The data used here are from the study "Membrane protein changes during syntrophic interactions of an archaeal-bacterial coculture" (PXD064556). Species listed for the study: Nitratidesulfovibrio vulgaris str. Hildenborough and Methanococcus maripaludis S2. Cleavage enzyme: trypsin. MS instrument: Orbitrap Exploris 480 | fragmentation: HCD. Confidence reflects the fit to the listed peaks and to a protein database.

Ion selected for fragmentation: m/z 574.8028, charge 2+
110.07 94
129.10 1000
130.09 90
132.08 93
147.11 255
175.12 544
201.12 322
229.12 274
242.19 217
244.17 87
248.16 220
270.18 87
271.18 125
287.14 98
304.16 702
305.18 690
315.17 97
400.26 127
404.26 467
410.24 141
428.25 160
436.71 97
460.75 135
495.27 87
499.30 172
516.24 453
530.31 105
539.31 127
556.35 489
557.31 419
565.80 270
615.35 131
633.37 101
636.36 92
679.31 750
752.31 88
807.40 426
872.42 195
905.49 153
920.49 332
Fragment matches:
- 175.12: y1
- 201.12: a2
- 229.12: b2
- 242.19: internal LK
- 287.14: y2-NH3
- 304.16: y2
- 460.75: y7²⁺
- 516.24: y4
- 565.80: precursor-H2O²⁺
- 615.35: b5-H2O
- 633.37: b5
- 679.31: y5
- 807.40: y6
- 920.49: y7
Proposed sequence: EVLKYPDER (confidence 99%)
Chemical formula: C51H81N13O17
Error: +3.2 ppm
Share of listed intensity explained: 45%
Bond coverage: 6 of 8
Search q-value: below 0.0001
Protein: Peptide deformylase (def, Q725Q8)
Position in protein: 4-12
Precursor neutral mass: 1147.591 Da
Residues the ladder does not order: E1-V2, P6-D7